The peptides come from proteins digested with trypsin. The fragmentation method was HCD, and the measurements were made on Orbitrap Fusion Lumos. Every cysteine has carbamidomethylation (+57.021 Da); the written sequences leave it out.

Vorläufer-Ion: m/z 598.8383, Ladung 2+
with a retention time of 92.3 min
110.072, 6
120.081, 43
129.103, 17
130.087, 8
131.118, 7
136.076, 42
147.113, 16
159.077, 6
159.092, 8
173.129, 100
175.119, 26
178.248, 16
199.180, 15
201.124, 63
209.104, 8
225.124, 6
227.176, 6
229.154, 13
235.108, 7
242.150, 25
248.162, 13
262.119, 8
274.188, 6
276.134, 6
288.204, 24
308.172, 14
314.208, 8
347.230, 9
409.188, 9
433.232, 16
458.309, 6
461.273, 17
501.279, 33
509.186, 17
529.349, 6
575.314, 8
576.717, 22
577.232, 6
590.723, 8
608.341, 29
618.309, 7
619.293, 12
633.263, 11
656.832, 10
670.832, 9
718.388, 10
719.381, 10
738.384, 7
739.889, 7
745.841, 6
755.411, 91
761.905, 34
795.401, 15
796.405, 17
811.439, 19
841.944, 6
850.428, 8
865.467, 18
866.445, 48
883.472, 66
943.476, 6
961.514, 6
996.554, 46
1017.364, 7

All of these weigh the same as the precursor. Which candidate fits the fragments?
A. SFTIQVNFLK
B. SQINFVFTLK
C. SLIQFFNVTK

Candidate C, SLIQFFNVTK. Ion matches (b and y): 2 for A, 1 for B and 10 for C.

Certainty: 0.99
Marked peaks:
| m/z | ion |
|---|---|
| 120.081 | imm. F |
| 129.103 | y1-18 |
| 130.087 | y1-17 |
| 147.113 | y1 |
| 173.129 | a2 |
| 199.180 | LI-28 internal |
| 201.124 | b2 |
| 227.176 | LI internal |
| 242.150 | IQ internal |
| 248.162 | y2 |
| 262.119 | FN internal |
| 276.134 | QF internal |
| 314.208 | b3 |
| 347.230 | y3 |
| 409.188 | FFN internal |
| 433.232 | y7-18^2+ |
| 461.273 | y4 |
| 608.341 | y5 |
| 718.388 | b6-18 |
| 719.381 | b6-17 |
| 738.384 | y6-17 |
| 755.411 | y6 |
| 865.467 | y7-18 |
| 866.445 | y7-17 |
| 883.472 | y7 |
| 996.554 | y8 |